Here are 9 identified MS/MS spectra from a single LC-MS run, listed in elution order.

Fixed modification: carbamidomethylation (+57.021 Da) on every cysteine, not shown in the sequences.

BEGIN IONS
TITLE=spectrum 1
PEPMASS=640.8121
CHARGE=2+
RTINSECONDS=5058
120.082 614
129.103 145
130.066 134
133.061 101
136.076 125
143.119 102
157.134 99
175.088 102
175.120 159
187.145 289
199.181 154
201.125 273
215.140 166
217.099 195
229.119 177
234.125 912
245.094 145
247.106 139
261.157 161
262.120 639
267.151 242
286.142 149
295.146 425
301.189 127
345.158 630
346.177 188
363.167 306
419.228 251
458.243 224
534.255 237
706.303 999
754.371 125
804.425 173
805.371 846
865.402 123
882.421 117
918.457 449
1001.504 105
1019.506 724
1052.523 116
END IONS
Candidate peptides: {"NFTLVGDDGTNK": 0.99}
Molecular formula: C54H85N15O21; Protein: PAT complex subunit CCDC47 (CCDC47, Q96A33); Measured neutral mass: 1279.610 Da
Explained peaks: immonium F (120.082) | y1-H2O (129.103) | internal TL-CO (187.145) | internal TL (215.140) | a2 (234.125) | b2-NH3 (245.094) | y2 (261.157) | b2 (262.120) | b3-H2O (345.158) | b3 (363.167) | y4 (419.228) | b4-H2O (458.243) | y5 (534.255) | y7 (706.303) | y8 (805.371) | y9 (918.457) | y10-H2O (1001.504) | y10 (1019.506)

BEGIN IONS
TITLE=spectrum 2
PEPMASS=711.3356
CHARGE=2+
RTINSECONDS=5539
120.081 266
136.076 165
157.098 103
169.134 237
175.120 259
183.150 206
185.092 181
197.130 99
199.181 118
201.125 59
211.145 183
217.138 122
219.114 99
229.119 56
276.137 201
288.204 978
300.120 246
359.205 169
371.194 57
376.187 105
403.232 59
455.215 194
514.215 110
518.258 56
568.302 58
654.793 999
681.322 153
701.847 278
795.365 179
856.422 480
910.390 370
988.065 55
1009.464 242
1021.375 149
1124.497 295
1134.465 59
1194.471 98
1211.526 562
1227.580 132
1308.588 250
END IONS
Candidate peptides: {"IPSDVDNYDDIR": 0.99}
Molecular formula: C60H92N16O24; Protein: Echinoderm microtubule-associated protein-like 4 (EML4, Q9HC35); Measured neutral mass: 1420.657 Da
Explained peaks: immonium Y (136.076) | internal PS-CO (157.098) | y1 (175.120) | a2 (183.150) | internal PS (185.092) | internal DI-CO (201.125) | b2 (211.145) | internal DI (229.119) | y2 (288.204) | internal PSD (300.120) | y3 (403.232) | internal PSDVD (514.215) | y4 (518.258) | y11 2+ (654.793) | y5 (681.322) | y6 (795.365) | y7 (910.390) | y8 (1009.464) | y9 (1124.497) | b10 (1134.465) | y10 (1211.526) | y11 (1308.588)

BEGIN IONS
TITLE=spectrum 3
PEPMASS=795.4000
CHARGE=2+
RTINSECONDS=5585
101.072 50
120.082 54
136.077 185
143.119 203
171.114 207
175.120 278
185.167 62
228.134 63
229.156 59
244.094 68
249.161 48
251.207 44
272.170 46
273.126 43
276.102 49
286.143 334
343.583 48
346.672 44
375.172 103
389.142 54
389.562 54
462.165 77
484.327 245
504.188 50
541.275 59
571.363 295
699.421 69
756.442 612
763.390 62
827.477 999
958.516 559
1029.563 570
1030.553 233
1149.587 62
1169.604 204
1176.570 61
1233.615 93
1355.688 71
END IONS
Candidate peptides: {"AVDAGM[Oxidation]AMAGQSPVLR": 0.99}
Molecular formula: C65H112N20O22S2; Protein: Polypyrimidine tract-binding protein 1 (PTBP1, P26599); Measured neutral mass: 1588.785 Da
Explained peaks: immonium Q (101.072) | a2 (143.119) | b2 (171.114) | y1 (175.120) | internal DAG (244.094) | internal AGM[Oxidation] (276.102) | b3 (286.143) | y4 (484.327) | y5 (571.363) | y6 (699.421) | y7 (756.442) | y8 (827.477) | y9 (958.516) | y10 (1029.563) | y12 (1233.615) | y14-CH4SO (1355.688)

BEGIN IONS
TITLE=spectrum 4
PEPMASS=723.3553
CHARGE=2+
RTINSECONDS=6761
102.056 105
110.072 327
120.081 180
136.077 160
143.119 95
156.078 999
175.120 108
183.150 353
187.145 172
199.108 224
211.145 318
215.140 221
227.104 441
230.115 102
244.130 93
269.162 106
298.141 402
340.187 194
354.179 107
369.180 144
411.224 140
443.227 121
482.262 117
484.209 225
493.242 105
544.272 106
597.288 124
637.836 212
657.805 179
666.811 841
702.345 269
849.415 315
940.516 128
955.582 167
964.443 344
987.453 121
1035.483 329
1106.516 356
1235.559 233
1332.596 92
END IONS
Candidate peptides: {"LPEAADFGTTSSLH": 0.99}
Molecular formula: C63H96N16O23; Protein: G-rich sequence factor 1 (GRSF1, Q12849); Measured neutral mass: 1444.696 Da
Explained peaks: immonium E (102.056) | immonium H (110.072) | immonium F (120.081) | y1 (156.078) | a2 (183.150) | internal PE-CO (199.108) | b2 (211.145) | internal PE (227.104) | y2 (269.162) | internal PEA (298.141) | b3 (340.187) | internal PEAA (369.180) | b4 (411.224) | y4 (443.227) | b5 (482.262) | internal PEAAD (484.209) | y5 (544.272) | b6 (597.288) | y13-H2O 2+ (657.805) | y13 2+ (666.811) | y7 (702.345) | y8 (849.415) | y9 (964.443) | y10 (1035.483) | y11 (1106.516) | y12 (1235.559)

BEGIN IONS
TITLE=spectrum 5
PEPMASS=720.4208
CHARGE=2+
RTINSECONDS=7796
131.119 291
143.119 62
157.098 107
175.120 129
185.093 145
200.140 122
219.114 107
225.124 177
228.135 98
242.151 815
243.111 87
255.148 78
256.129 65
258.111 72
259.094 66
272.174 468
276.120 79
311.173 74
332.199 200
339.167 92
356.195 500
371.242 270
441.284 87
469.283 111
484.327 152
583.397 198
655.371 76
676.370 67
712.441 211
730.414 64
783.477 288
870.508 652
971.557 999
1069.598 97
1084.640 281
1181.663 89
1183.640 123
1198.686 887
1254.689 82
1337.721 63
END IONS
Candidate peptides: {"LQNLTSAEVIVPR": 0.99}
Molecular formula: C63H110N18O20; Protein: Insulin-like growth factor 2 mRNA-binding protein 2 (IGF2BP2, Q9Y6M1); Measured neutral mass: 1438.827 Da
Explained peaks: y1 (175.120) | internal NL-CO (200.140) | b2-NH3 (225.124) | internal NL (228.135) | b2 (242.151) | internal QN (243.111) | y2-NH3 (255.148) | y2 (272.174) | b3-NH3 (339.167) | b3 (356.195) | y3 (371.242) | a4 (441.284) | b4 (469.283) | y4 (484.327) | y5 (583.397) | y6 (712.441) | y7 (783.477) | y8 (870.508) | y9 (971.557) | b10 (1069.598) | y10 (1084.640) | y11-NH3 (1181.663) | y11 (1198.686)

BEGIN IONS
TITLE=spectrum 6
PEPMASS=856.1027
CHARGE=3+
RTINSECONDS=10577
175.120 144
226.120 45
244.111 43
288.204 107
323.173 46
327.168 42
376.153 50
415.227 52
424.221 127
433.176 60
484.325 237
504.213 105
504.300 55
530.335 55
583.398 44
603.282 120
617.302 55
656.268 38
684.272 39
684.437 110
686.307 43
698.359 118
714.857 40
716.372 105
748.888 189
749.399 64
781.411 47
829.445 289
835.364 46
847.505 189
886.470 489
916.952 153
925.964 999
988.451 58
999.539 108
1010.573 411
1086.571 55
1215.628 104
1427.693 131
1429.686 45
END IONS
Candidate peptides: {"VATMEALPPQTPDESLGPSDLELR": 0.90}
Molecular formula: C110H180N28O40S; Protein: RNA cytidine acetyltransferase (NAT10, Q9H0A0); Measured neutral mass: 2565.286 Da
Explained peaks: y1 (175.120) | internal PQ (226.120) | y2 (288.204) | internal PPQ (323.173) | internal PQT (327.168) | y7 2+ (415.227) | internal PPQT (424.221) | internal ATME (433.176) | y4 (530.335) | b6 (603.282) | b7-H2O (698.359) | b7 (716.372) | y7 (829.445) | y8 (886.470) | y17-H2O 2+ (916.952) | y17 2+ (925.964) | y9 (999.539) | y10 (1086.571) | y11 (1215.628) | y13 (1427.693)

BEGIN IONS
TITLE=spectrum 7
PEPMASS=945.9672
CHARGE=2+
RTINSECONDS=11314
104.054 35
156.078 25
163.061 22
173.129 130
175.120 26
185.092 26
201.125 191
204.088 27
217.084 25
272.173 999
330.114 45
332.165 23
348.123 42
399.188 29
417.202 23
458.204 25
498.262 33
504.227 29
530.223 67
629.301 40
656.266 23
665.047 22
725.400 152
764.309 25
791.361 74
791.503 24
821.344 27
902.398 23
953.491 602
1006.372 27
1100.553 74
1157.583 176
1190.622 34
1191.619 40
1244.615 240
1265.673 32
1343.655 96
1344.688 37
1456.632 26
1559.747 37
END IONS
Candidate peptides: {"TVMSEVSGFPMPQLDPR": 0.99}
Molecular formula: C82H131N21O26S2; Protein: Bystin (BYSL, Q13895); Measured neutral mass: 1889.920 Da
Explained peaks: immonium M (104.054) | a2 (173.129) | y1 (175.120) | b2 (201.125) | internal SE (217.084) | y2 (272.173) | internal MSE-H2O (330.114) | b3 (332.165) | internal MSE (348.123) | b5-H2O (530.223) | b6-H2O (629.301) | y6 (725.400) | b8 (791.361) | y8 (953.491) | y9 (1100.553) | y10 (1157.583) | y11 (1244.615) | y14 (1559.747)

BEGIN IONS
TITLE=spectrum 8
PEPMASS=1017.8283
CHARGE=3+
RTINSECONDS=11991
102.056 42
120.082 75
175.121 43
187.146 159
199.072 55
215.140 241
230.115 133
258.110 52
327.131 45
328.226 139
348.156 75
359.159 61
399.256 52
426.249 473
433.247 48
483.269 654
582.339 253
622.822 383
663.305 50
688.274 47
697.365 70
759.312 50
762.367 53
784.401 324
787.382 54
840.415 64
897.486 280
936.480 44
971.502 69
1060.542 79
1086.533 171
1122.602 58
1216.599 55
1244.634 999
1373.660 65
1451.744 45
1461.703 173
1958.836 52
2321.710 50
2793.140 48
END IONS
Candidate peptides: {"TLLASGEDALDFTQESEPSYISDVGPPGR": 0.99}
Molecular formula: C132H203N33O50; Protein: Nuclear pore complex protein Nup93 (NUP93, Q8N1F7); Measured neutral mass: 3050.463 Da
Explained peaks: immonium E (102.056) | immonium F (120.082) | y1 (175.121) | a2 (187.146) | b2 (215.140) | internal TQ (230.115) | internal QE (258.110) | b3 (328.226) | internal PSY (348.156) | internal TQE (359.159) | b4 (399.256) | y4 (426.249) | y5 (483.269) | y6 (582.339) | y12 2+ (622.822) | internal PSYISD (663.305) | y7 (697.365) | y8 (784.401) | b8 (787.382) | b9-H2O (840.415) | y9 (897.486) | b10 (971.502) | y10 (1060.542) | b11 (1086.533) | y12 (1244.634) | y13 (1373.660)

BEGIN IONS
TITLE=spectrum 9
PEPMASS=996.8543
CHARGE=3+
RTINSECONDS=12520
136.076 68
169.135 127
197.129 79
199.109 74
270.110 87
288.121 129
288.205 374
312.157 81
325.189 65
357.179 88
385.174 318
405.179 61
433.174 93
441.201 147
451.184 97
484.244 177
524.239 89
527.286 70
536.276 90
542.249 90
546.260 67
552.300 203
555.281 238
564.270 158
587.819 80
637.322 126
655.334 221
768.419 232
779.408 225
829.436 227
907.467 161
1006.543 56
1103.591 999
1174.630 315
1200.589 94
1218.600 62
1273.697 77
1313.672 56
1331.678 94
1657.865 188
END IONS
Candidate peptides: {"ADTYLPVDETLIPTGEVAPVQGTAFDLR": 0.90}
Molecular formula: C134H210N32O45; Protein: Galactose mutarotase (GALM, Q96C23); Measured neutral mass: 2987.541 Da
Explained peaks: immonium Y (136.076) | internal PV-CO (169.135) | internal PV (197.129) | internal PT (199.109) | b3-H2O (270.110) | b3 (288.121) | y2 (288.205) | internal PVD (312.157) | internal PVQ (325.189) | internal GEVA (357.179) | internal PTGE (385.174) | b4-H2O (433.174) | internal PVDE (441.201) | b4 (451.184) | internal PTGEV (484.244) | a5 (536.276) | internal PVDET (542.249) | b5-H2O (546.260) | y10 2+ (552.300) | internal PTGEVA (555.281) | b5 (564.270) | y11 2+ (587.819) | internal PVDETL (655.334) | y7 (779.408) | y16 2+ (829.436) | y8 (907.467) | y9 (1006.543) | y10 (1103.591) | y11 (1174.630) | b11-H2O (1200.589) | b11 (1218.600) | y12 (1273.697) | b12-H2O (1313.672) | b12 (1331.678) | y16 (1657.865)

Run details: Organism: Homo sapiens. Recorded for this sample: method: Q Exactive, LC-MS/MS. The technique used to fragment the peptides was HCD.